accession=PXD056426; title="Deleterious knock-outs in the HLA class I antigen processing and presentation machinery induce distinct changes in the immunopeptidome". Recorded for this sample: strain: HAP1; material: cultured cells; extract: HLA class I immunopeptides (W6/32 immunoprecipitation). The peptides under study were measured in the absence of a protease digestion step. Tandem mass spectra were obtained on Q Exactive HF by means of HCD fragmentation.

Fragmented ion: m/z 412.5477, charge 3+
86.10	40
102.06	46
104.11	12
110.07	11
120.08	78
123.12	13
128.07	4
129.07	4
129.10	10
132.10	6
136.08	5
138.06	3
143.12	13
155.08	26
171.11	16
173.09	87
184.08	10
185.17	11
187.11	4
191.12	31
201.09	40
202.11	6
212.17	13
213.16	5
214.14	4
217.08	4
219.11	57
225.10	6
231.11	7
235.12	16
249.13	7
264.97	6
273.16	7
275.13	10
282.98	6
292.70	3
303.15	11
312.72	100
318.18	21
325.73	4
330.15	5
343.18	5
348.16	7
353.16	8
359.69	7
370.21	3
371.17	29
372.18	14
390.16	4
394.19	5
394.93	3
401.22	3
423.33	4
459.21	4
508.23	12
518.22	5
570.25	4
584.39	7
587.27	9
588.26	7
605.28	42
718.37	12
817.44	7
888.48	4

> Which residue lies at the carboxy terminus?
E = glutamate.

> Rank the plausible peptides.
  AEFAVLPHHSE-[Amidated]	0.99

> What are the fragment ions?
- 371.17: y3 +HSE-[Amidated]
- 508.23: y4 +H
- 605.28: y5 +P
- 303.15: y5++
- 718.37: y6 +L
- 359.69: y6++
- 817.44: y7 +V
- 888.48: y8 +A
- 201.09: b2 +AE
- 348.16: b3 +F
- 129.07: y1-H2O
- 353.16: y3-H2O
- 587.27: y5-H2O
- 330.15: b3-H2O
- 173.09: a2
- 143.12: internal AV-CO
- 171.11: internal AV
- 185.17: internal VL-CO
- 191.12: internal FA-CO
- 213.16: internal VL
- 219.11: internal FA
- 225.10: internal HS
- 235.12: internal PH
- 275.13: internal HH
- 318.18: internal FAV
- 372.18: internal PHH
- 459.21: internal PHHS
- 86.10: imm(L/I)
- 102.06: imm(E)
- 110.07: imm(H)
- 120.08: imm(F)